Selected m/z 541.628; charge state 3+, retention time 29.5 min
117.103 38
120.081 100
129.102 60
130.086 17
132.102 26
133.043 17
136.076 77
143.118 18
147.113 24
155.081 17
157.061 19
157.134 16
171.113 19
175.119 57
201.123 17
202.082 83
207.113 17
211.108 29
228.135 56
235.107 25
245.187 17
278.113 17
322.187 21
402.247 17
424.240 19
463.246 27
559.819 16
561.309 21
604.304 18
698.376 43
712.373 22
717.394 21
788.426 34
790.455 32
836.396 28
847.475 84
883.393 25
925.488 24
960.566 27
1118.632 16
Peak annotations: 175.119 [y1 +R]; 402.247 [y4 +GGL]; 790.455 [y7 +PYK]; 847.475 [y8 +G]; 424.240 [y8++]; 960.566 [y9 +L]; 1118.632 [y11 +SA]; 559.819 [y11++]; 698.376 [y13++ +YN]; 228.135 [b2 +VQ]; 211.108 [b2-NH3]; 136.076 [Y immonium]
Top hit: VQYNSALGPYKGGLR
Confidence in the match: secure
Also possible: nothing close
Formula: C73H115N21O21
Theoretical neutral mass: 1621.8576 Da
Matched intensity: 38%
Cleavages seen: 7 of 14
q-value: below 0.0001
Observed mass: 1621.862 Da

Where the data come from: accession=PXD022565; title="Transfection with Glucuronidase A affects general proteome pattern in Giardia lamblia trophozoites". Sample source (organism): Giardia duodenalis assemblage B. Trophozoite pellets lysed in 8 M urea, reduced, alkylated, acetone precipitated, trypsin digested; 500 ng injected in triplicate on EASY-nLC 1000 C18 60 min gradient, Q Exactive HF, top-15 data-dependent acquisition. Recorded for this sample: strain: WBC6; material: trophozoites; genotype: wild type (untransfected); medium: modified TYI-S-33. Protein digestion was performed with trypsin. The spectra come from Q Exactive HF, and fragmentation was by HCD.